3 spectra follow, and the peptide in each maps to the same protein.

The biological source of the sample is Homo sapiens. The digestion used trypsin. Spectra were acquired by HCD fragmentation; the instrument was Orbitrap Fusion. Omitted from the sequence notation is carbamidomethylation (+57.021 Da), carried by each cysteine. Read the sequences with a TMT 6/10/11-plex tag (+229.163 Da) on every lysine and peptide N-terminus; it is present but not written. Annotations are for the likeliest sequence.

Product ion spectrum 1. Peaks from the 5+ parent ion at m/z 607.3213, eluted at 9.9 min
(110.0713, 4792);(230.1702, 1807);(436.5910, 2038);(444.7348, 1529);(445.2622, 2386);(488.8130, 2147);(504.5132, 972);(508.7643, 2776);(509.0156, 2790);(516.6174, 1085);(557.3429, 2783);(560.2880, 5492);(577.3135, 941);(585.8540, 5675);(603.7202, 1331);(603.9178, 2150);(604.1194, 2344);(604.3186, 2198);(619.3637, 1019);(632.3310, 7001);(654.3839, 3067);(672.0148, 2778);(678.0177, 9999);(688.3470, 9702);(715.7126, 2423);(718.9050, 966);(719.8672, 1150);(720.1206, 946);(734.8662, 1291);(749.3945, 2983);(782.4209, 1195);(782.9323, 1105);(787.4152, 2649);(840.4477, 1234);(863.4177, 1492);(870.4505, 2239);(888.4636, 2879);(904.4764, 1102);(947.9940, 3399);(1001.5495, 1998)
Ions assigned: {"619.3637": "y3 +ENK", "488.8130": "y4++ +K", "557.3429": "y5++ +H", "585.8540": "y6++ +G", "654.3839": "y7++ +H", "436.5910": "y7+++", "718.9050": "y8++ +E", "782.9323": "y9++ +Q", "840.4477": "y10++ +D", "904.4764": "y11++ +Q", "947.9940": "y12++ +S", "632.3310": "y12+++", "678.0177": "y13+++ +H", "715.7126": "y14+++ +I", "749.3945": "y15+++ +T", "782.4209": "y16+++ +V", "445.2622": "b2 +SQ", "560.2880": "b3 +N(+0.98)", "688.3470": "b4 +Q", "787.4152": "b5 +V", "888.4636": "b6 +T", "1001.5495": "b7 +I", "734.8662": "b11++", "863.4177": "b13++ +QE", "870.4505": "b6-H2O", "604.3186": "b9-H2O++", "603.7202": "prec-H2O^5", "603.9178": "prec-NH3^5", "110.0713": "imm(H)", "230.1702": "cleaved tag", "604.1194": "prec-NH3^5 isotope"}
Likeliest peptide: SQN(+0.98)QVTIHSQDQEHGHKENK
How sure: 0.98

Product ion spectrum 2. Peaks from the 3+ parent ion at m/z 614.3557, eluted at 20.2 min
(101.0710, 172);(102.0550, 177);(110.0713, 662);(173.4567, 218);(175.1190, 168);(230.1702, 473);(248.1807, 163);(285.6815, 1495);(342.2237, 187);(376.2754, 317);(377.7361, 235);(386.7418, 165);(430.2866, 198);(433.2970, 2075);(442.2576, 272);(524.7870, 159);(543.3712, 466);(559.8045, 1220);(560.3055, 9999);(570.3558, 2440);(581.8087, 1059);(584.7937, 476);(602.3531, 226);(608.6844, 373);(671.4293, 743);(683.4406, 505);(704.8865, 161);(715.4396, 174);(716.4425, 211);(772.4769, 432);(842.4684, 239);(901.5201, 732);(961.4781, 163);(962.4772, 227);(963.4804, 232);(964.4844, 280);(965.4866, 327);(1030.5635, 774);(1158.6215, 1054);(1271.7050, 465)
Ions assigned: {"376.2754": "y1 +K", "433.2970": "y2 +G", "570.3558": "y3 +H", "285.6815": "y3++", "683.4406": "y4 +I", "342.2237": "y4++", "430.2866": "b2 +IS", "543.3712": "b3 +I", "671.4293": "b4 +Q", "772.4769": "b5 +T", "901.5201": "b6 +E", "1030.5635": "b7 +E", "1158.6215": "b8 +Q", "1271.7050": "b9 +I", "704.8865": "b10++ +H", "608.6844": "prec-NH3+++", "101.0710": "imm(Q)", "102.0550": "imm(E)", "110.0713": "imm(H)", "230.1702": "cleaved tag"}
Likeliest peptide: ISIQTEEQIHGK
How sure: 0.99

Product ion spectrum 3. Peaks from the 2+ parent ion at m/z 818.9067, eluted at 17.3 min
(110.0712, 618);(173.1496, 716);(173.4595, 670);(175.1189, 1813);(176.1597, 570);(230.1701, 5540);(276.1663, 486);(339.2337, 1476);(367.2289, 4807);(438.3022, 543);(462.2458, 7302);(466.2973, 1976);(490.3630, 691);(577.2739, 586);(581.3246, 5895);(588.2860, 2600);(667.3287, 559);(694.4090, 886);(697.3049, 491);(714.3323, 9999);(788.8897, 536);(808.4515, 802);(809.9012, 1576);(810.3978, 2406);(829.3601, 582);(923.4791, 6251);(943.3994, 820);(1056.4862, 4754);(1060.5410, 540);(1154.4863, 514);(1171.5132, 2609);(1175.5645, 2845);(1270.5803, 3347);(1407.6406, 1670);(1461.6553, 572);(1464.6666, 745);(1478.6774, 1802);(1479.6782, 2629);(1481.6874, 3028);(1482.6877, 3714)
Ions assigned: {"175.1189": "y1 +R", "276.1663": "y2 +T", "462.2458": "y3 +W", "577.2739": "y4 +D", "714.3323": "y5 +H", "829.3601": "y6 +D", "943.3994": "y7 +N", "1056.4862": "y8 +I", "1171.5132": "y9 +D", "1270.5803": "y10 +V", "367.2289": "b1 +H", "466.2973": "b2 +V", "581.3246": "b3 +D", "694.4090": "b4 +I", "808.4515": "b5 +N", "923.4791": "b6 +D", "1060.5410": "b7 +H", "1175.5645": "b8 +D", "588.2860": "b8++", "697.3049": "y5-NH3", "1154.4863": "y9-NH3", "339.2337": "a1", "438.3022": "a2", "809.9012": "prec-H2O++", "810.3978": "prec-NH3++", "110.0712": "imm(H)", "230.1701": "cleaved tag"}
Likeliest peptide: HVDINDHDWTR
How sure: 0.99

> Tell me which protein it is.
Semenogelin-2 (SEMG2, Q02383).

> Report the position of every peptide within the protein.
HVDINDHDWTR (70-80), SQNQVTIHSQDQEHGHKENK (326-345), ISIQTEEQIHGK (374-385).

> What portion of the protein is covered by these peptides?
7% of the protein: 43 of 582 residues.